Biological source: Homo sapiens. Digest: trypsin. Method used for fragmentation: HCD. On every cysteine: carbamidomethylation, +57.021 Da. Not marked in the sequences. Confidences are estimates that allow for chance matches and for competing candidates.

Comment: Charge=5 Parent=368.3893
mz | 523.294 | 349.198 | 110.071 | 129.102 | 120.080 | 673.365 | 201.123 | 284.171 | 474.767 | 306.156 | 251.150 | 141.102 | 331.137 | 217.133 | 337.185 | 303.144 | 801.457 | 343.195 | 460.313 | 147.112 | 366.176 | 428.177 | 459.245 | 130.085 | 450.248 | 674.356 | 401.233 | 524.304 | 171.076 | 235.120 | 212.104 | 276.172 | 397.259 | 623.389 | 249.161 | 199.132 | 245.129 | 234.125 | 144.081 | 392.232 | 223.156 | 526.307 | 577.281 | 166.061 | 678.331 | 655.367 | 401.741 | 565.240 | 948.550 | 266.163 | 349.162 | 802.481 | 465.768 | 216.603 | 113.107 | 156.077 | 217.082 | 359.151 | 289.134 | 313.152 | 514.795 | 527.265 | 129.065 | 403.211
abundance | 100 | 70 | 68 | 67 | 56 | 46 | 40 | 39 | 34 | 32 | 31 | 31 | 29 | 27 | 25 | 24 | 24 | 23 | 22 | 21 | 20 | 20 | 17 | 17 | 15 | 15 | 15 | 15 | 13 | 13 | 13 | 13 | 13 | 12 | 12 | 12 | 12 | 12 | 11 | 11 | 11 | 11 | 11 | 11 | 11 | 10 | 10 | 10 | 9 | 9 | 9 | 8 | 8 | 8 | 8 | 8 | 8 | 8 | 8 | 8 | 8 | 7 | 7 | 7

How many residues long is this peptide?
Residues: 15.

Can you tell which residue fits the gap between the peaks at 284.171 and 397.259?
They sit 113.088 apart, and that matches leucine or isoleucine (L/I) (residue mass 113.084).

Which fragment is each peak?
imm. H = 110.07, imm. F = 120.08, y_1-18 = 129.10, y_1-17 = 130.09, y_1 = 147.11, y_3^2 = 199.13, a_2 = 201.12, int. PN = 212.10, int. TD = 217.08, int. PF-28 = 217.13, int. LH-28 = 223.16, int. HP = 235.12, int. PF = 245.13, int. LH = 251.15, y_2-18 = 266.16, int. FK = 276.17, y_2 = 284.17, int. PNT = 313.15, y_5^2 = 337.19, int. HPN = 349.16, y_8^3 = 349.20, b_3 = 366.18, y_6-18^2 = 392.23, y_3 = 397.26, y_6^2 = 401.23, int. PNTD = 428.18, y_7-18^2 = 465.77, y_7^2 = 474.77, y_8^2 = 523.29, y_5 = 673.37, y_6 = 801.46

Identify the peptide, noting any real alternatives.
- DLHPNTDPFKFEIHK (high, 99%)

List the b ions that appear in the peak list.
b3.

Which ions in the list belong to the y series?
y1, y2, y3, y5, y6, y7 and y8.